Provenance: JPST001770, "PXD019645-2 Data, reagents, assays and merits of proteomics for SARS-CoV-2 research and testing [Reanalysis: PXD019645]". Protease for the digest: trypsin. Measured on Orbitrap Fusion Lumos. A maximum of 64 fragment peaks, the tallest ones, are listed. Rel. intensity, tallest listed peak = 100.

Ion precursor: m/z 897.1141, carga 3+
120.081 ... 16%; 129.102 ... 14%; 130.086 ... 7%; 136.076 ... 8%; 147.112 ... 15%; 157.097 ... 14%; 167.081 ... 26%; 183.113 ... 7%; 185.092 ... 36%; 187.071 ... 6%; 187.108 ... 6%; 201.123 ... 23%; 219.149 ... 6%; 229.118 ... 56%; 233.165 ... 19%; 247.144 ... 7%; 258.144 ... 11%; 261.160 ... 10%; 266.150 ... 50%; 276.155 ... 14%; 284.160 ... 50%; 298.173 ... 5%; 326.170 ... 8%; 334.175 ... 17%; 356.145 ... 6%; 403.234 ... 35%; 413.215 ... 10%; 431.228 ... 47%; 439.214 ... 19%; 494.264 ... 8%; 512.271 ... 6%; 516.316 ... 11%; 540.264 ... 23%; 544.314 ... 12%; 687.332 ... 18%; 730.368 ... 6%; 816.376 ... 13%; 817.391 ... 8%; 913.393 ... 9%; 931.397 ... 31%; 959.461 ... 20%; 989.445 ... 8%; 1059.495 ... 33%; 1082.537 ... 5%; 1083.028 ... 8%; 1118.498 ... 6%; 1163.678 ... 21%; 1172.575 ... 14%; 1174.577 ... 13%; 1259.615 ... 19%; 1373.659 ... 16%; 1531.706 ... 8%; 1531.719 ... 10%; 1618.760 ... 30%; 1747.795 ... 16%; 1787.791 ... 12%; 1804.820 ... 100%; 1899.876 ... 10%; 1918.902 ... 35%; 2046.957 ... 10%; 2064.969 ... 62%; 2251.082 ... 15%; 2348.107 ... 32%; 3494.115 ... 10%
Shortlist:
  IDIPSVFIGESSANSLKDEFTYEK (confidence 99%)
Molecular formula: C121H185N27O42; Precursor error: +1.3 ppm; Share of listed intensity explained: 84%; Cleavages seen: 20 of 23; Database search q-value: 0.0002; Precursor neutral mass: 2688.320 Da; Order not fixed by the main ion series: I1-D2, P4-S5, S12-A13
Peaks accounted for:
y1 +K: 147.112
y2 +E: 276.155
y3 +Y: 439.214
y4 +T: 540.264
y5 +F: 687.332
y6 +E: 816.376
y7 +D: 931.397
y8 +K: 1059.495
y9 +L: 1172.575
y10 +S: 1259.615
y11 +N: 1373.659
y13 +SA: 1531.719
y14 +S: 1618.760
y15 +E: 1747.795
y16 +G: 1804.820
y17(2+) +I: 959.461
y18 +F: 2064.969
y19(2+) +V: 1082.537
y21 +PS: 2348.107
y21(2+): 1174.577
b2 +ID: 229.118
b21: 2251.082
y1-18: 129.102
y1-17: 130.086
y2-18: 258.144
y7-18: 913.393
y16-17: 1787.791
y17-18: 1899.876
y18-18: 2046.957
a2: 201.123
internal PS-28: 157.097
internal PS-18: 167.081
internal PS: 185.092
internal GE: 187.071
internal SV: 187.108
internal VF-28: 219.149
internal FI-28: 233.165
internal VF: 247.144
internal FI: 261.160
internal PSV-18: 266.150
internal PSV: 284.160
internal IPS: 298.173
internal DIP: 326.170
internal SVF: 334.175
internal PSVF: 431.228
internal PSVFI: 544.314
Imm-F: 120.081
Imm-Y: 136.076